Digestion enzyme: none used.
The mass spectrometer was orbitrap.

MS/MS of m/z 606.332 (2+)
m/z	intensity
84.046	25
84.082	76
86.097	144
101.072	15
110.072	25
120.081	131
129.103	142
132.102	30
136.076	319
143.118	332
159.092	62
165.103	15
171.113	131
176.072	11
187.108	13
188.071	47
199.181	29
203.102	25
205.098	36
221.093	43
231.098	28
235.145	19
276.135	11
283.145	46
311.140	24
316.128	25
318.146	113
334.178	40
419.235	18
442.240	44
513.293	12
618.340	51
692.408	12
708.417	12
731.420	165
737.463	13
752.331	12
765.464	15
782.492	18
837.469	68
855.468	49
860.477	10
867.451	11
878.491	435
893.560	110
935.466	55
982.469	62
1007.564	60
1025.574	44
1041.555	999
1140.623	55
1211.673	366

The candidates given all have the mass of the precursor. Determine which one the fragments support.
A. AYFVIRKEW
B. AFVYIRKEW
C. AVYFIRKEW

C, which is AVYFIRKEW.

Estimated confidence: 99%
Peak annotations: {"immonium E-H2O": 84.046, "immonium K-NH3": 84.082, "immonium L/I": 86.097, "immonium F": 120.081, "immonium Y": 136.076, "a2": 143.118, "immonium W": 159.092, "b2": 171.113, "y1": 205.098, "int. YF-CO": 283.145, "int. YF": 311.140, "y2-H2O": 316.128, "b3": 334.178, "y4": 618.340, "y5": 731.420, "y6-H2O": 860.477, "y6": 878.491, "b8": 1007.564, "y7": 1041.555, "y8": 1140.623}